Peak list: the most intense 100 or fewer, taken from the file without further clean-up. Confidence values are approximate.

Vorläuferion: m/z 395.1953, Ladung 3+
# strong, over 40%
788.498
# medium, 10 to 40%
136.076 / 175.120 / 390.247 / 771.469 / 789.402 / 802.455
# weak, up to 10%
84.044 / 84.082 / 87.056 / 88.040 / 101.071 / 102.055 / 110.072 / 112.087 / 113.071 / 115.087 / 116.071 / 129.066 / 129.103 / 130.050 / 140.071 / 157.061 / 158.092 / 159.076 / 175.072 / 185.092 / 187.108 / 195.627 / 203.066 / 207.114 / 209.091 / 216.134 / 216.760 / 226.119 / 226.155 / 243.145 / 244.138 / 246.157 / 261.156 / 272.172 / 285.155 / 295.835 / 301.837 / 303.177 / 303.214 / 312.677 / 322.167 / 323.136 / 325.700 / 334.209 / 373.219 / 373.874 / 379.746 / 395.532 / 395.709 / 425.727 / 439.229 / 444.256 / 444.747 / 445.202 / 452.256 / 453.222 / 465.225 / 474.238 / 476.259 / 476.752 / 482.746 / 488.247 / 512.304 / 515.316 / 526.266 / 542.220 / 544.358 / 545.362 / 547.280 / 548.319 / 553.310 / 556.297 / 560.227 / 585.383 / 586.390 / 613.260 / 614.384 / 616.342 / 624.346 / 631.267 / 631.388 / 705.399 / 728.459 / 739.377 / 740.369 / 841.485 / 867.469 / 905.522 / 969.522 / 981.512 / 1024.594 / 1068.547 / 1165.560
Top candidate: DSNKDAYSKR
Reliability: 99%
Modified residues: none; Calculated mass: 1182.5629 Da; Error: +1.0 ppm; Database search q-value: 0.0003; Protein: Arf-GAP with Rho-GAP domain, ANK repeat and PH domain-containing protein 1 (ARAP1, Q96P48); Protein positions: 361-370; Taxon: Homo sapiens; Order taken from the database: none
Ion assignments: 175.120 (y(1) +R), 303.214 (y(2) +K), 390.247 (y(3) +S), 195.627 (y(3)++), 553.310 (y(4) +Y), 624.346 (y(5) +A), 312.677 (y(5)++), 739.377 (y(6) +D), 867.469 (y(7) +K), 981.512 (y(8) +N), 1068.547 (y(9) +S), 203.066 (b(2) +DS), 445.202 (b(4) +NK), 560.227 (b(5) +D), 631.267 (b(6) +A), 158.092 (y(1)-NH3), 373.219 (y(3)-NH3), 425.727 (y(7)-NH3++), 482.746 (y(8)-NH3++), 526.266 (y(9)-NH3++), 542.220 (b(5)-H2O), 613.260 (b(6)-H2O), 88.040 (a(1)), 175.072 (a(2)), 84.082 (imm. K-NH3), 87.056 (imm. N), 112.087 (imm. R-NH3), 136.076 (imm. Y)

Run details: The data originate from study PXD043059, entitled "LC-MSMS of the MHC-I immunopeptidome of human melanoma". Organism: Homo sapiens. Sample details: extract: MHC class I immunoprecipitated peptides. The samples were not digested with a protease. Spectrometer: orbitrap.